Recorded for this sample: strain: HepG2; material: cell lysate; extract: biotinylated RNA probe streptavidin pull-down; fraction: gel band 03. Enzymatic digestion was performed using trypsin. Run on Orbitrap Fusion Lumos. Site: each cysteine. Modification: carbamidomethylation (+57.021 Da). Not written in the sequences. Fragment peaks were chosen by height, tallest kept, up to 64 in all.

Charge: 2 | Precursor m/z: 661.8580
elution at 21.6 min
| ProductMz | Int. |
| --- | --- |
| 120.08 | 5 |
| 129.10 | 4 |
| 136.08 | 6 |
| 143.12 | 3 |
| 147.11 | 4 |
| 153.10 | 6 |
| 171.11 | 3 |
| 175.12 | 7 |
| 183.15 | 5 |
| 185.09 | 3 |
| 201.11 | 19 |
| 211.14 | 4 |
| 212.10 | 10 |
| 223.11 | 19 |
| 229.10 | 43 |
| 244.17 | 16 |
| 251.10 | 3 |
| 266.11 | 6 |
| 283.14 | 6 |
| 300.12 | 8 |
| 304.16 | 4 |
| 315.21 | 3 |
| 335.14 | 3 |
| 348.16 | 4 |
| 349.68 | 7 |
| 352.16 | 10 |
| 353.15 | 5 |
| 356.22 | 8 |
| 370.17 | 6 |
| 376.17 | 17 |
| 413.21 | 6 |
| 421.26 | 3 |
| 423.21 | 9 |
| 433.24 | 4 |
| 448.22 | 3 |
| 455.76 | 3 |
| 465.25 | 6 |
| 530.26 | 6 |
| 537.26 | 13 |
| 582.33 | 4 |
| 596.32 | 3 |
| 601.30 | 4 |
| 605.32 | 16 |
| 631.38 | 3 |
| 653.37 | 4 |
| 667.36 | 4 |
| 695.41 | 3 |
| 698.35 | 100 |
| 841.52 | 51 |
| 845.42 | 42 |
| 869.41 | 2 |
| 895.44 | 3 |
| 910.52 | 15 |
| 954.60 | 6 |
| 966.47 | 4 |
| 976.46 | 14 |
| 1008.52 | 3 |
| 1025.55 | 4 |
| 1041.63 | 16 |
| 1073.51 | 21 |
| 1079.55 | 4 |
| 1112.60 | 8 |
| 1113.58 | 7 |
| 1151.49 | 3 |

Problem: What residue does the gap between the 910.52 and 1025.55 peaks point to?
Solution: The two peaks differ by 115.03; this matches aspartate (D), residue mass 115.03.

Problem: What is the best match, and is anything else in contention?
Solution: LPSDPFTHLAPK
Estimated confidence: almost certain, 99%

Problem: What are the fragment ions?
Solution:
605.32: y11++
244.17: y2
910.52: y8
413.21: b4
120.08: imm F
183.15: a2
1079.55: b10
147.11: y1
1025.55: y9
129.10: y1-H2O
211.14: b2
1008.52: b9
315.21: y3
448.22: b8++
596.32: y11-H2O++
455.76: y8++
895.44: b8
Apparently also in the isolation window: SYPMFPAPEER/2 at m/z 662.31, with y1 175.12, b2 251.10, y2 304.16, b3 348.16, y4 530.26, y5 601.30, y6 698.35, y7 845.42, y8 976.46, y9 1073.51